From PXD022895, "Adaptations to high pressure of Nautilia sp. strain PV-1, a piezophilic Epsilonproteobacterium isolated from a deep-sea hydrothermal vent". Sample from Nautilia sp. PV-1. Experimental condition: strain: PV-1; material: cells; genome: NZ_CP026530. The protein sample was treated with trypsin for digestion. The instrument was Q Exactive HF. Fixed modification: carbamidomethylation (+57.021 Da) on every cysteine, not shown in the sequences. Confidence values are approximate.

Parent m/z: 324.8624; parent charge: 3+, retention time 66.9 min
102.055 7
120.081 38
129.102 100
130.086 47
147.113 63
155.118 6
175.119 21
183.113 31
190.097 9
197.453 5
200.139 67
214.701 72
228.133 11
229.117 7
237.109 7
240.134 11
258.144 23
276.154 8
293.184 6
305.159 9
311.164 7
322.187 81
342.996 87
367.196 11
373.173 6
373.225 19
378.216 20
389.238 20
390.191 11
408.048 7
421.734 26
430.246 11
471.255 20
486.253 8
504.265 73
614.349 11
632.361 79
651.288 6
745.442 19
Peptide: INLKDLEK
Confidence: 0.99
Elemental formula: C43H77N11O14
Mass error: +0.2 ppm
Share of listed intensity explained: 58%
Bonds covered: 7 of 7
Observed mass: 971.565 Da
Peak identities: 102.055 = E immonium, 129.102 = y1-18, 130.086 = y1-17, 147.113 = y1, 200.139 = a2, 228.133 = b2, 229.117 = internal DL, 258.144 = y2-18, 276.154 = y2, 373.225 = y6^2, 389.238 = y3, 421.734 = y7-17^2, 430.246 = y7^2, 471.255 = internal NLKD, 486.253 = y4-18, 504.265 = y4, 614.349 = y5-18, 632.361 = y5, 745.442 = y6